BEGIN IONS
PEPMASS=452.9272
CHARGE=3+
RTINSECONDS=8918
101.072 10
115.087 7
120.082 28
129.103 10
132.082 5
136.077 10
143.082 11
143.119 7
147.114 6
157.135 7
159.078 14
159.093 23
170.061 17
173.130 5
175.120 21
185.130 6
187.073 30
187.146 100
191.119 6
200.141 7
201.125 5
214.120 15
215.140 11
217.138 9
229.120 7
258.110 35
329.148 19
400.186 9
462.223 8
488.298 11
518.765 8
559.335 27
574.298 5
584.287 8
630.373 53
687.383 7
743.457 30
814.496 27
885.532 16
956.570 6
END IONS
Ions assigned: y1 = 175.120 | y4 = 488.298 | y5 = 559.335 | y6 = 630.373 | y7 = 743.457 | y8 = 814.496 | y9 = 885.532 | y10 = 956.570 | b2 = 215.140 | a2 = 187.146 | AA-CO internal = 115.087 | AA internal = 143.082 | AL-CO internal = 157.135 | DA-CO internal = 159.078 | AL internal = 185.130 | DA internal = 187.073 | LD-CO internal = 201.125 | AAA internal = 214.120 | LD internal = 229.120 | DAA internal = 258.110 | DAAA internal = 329.148
Plausible peptides:
- TLDAAAALAAANKR (confidence 0.99)
Calculated monoisotopic mass: 1355.7521 Da | Share of listed intensity explained: 71% | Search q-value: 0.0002 | Neutral mass: 1355.760 Da | Order taken from the database: T1-L2, D3-A4, A11-K13

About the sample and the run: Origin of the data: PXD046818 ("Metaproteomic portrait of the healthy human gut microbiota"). The peptides come from proteins digested with trypsin. Instrument: orbitrap (fragmentation by HCD).